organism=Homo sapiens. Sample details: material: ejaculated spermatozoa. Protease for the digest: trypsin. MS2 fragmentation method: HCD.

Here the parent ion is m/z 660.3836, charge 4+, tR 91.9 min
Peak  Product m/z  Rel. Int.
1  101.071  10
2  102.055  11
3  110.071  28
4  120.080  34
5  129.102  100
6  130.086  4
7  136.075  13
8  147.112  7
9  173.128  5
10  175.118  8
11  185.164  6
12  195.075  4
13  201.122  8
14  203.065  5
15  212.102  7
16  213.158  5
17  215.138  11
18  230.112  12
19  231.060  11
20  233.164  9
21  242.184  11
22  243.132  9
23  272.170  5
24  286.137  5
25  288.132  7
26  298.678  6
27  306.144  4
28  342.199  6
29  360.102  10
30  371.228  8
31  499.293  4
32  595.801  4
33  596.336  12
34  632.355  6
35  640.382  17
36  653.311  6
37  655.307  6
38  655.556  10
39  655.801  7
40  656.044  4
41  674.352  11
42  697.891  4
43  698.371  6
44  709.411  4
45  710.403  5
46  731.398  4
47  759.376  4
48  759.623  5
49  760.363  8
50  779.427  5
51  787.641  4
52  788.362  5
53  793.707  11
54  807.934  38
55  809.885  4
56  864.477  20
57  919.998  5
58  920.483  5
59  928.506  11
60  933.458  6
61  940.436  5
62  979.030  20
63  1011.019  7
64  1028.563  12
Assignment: IKELVVTQLGYDTRVTILGHVQR, secure, 99%
Modified residues: none; Molecular formula: C118H200N34O34; Calculated monoisotopic mass: 2637.4966 Da; Precursor error: +3.3 ppm; Intensity explained: 36%; Cleavages seen: 12 of 22; Taxon: Homo sapiens; Neutral mass: 2637.505 Da
Fragment assignments: 101.071 is immonium Q, 102.055 is immonium E, 110.071 is immonium H, 136.075 is immonium Y, 175.118 is y1, 242.184 is b2, 342.199 is internal ELV, 371.228 is b3, 640.382 is y11++, 697.891 is y12++, 709.411 is y6, 779.427 is y13++, 807.934 is y14++, 864.477 is y15++, 919.998 is y16-NH3++, 928.506 is y16++, 979.030 is y17++, 1028.563 is y18++